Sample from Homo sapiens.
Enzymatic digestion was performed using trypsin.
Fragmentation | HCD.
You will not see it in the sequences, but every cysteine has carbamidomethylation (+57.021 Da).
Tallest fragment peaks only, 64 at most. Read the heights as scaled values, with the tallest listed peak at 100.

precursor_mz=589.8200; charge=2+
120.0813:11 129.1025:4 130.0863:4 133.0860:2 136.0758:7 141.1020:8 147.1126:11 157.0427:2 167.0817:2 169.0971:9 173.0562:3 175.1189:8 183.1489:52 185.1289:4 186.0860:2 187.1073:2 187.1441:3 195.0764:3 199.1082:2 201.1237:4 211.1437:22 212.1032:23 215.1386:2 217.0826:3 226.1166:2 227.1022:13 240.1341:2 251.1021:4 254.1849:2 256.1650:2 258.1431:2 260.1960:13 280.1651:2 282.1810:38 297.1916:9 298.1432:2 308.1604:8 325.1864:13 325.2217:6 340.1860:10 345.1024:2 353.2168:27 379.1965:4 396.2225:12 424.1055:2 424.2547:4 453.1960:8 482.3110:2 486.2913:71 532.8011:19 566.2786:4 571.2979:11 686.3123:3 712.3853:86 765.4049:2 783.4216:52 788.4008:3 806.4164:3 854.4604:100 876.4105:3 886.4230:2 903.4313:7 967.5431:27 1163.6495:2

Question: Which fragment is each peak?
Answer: y1 +K at 147.11; y2 +L at 260.20; y4 +PE at 486.29; y6 +PE at 712.39; y7 +A at 783.42; y8 +A at 854.46; y9 +I at 967.54; y10++ +P at 532.80; b2 +[Carbamyl]-AP at 212.10; b3 +I at 325.19; b4 +A at 396.22; y1-H2O at 129.10; y1-NH3 at 130.09; y7-H2O at 765.40; a3 at 297.19; AP-CO internal at 141.10; AP internal at 169.10; PI-CO internal at 183.15; IA internal at 185.13; PE-CO internal at 199.11; PI internal at 211.14; PE internal at 227.10; AAP internal at 240.13; IAA internal at 256.17; PIA internal at 282.18; PEL internal at 340.19; PIAA internal at 353.22; PEPE internal at 453.20; PEPEL internal at 566.28

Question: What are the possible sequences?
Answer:
1. [Carbamyl]-APIAAPEPELK (probable, 90%)

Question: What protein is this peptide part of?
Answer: Protein 4.1 (EPB41, P11171), residues 130 to 140.

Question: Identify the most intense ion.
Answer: The ion y8 accounts for m/z 854.4604: the last 8 residues (AAPEPELK), charge 1+.

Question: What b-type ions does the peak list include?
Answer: b2, b3 and b4.

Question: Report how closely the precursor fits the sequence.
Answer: The expected m/z is 589.8244, making the error -7.5 ppm.